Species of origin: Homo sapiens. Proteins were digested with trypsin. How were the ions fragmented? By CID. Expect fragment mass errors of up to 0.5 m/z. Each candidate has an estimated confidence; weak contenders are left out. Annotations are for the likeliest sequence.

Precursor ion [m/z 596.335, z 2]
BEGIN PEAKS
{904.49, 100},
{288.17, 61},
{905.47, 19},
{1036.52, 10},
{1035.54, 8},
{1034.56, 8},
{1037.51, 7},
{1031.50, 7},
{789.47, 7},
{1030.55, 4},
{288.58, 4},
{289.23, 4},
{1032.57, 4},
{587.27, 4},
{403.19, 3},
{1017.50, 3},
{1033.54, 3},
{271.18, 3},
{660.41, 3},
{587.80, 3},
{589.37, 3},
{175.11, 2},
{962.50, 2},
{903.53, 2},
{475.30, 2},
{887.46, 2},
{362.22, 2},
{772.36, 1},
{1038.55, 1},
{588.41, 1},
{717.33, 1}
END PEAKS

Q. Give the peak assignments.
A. {"175.11": "y1", "288.17": "y2", "403.19": "y3", "660.41": "y5", "789.47": "b4", "904.49": "b5", "1017.50": "b6", "271.18": "y2-17", "887.46": "b5-17", "587.27": "parent-18^2", "905.47": "b5 isotope"}

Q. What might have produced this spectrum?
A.
1. [TMTpro]-VQEQDLR [strong, 95%]

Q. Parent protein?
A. Chromodomain-helicase-DNA-binding protein 1-like (CHD1L, Q86WJ1), residues 31 to 37.

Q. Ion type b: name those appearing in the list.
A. b4, b5 and b6.